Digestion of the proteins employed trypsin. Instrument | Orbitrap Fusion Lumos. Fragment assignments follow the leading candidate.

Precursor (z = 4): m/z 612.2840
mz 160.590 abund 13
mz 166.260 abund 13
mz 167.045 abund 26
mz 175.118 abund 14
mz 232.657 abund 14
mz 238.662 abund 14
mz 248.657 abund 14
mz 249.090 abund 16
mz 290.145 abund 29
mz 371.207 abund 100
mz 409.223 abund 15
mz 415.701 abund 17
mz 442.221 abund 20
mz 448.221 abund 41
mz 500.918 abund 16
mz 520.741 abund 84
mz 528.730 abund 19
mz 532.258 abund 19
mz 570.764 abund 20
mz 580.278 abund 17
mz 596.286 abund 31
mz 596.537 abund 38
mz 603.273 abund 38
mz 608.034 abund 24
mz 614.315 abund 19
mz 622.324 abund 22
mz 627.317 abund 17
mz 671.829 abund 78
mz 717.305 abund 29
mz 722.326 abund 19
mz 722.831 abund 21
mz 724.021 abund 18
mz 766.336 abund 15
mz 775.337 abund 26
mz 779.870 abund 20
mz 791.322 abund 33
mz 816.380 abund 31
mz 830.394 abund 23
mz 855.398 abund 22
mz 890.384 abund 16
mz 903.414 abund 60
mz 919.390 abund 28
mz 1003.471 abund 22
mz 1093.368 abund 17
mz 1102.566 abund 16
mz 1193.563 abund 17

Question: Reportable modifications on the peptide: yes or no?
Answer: Yes, the peptide carries oxidation on M1 and oxidation on M19.

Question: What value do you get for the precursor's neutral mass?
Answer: It comes to 2445.107 Da, via (m/z − 1.00728) × 4.

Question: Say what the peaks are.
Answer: a2 249.090, y10 2+ 528.730, y4 532.258, b9 2+ 570.764, p-CH4SO 4+ 596.286, p-CH4SO 4+ M+1 596.537, p-NH3 4+ 608.034, b10 2+ 627.317, y13 2+ 722.326, y13 2+ M+1 722.831, y19 3+ 724.021, y7 775.337, b6 791.322, y9-CH4SO 855.398, b7 890.384, y9 919.390, b8 1003.471

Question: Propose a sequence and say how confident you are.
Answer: M[Oxidation]EKEQEVIHLHHGSGGEHM[Oxidation]TK [very strong]

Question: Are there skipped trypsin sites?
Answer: n = 1; after K3.

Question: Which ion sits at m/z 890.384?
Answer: The signal at m/z 890.384 is annotated b7: the first 7 residues (MEKEQEV), charge 1+.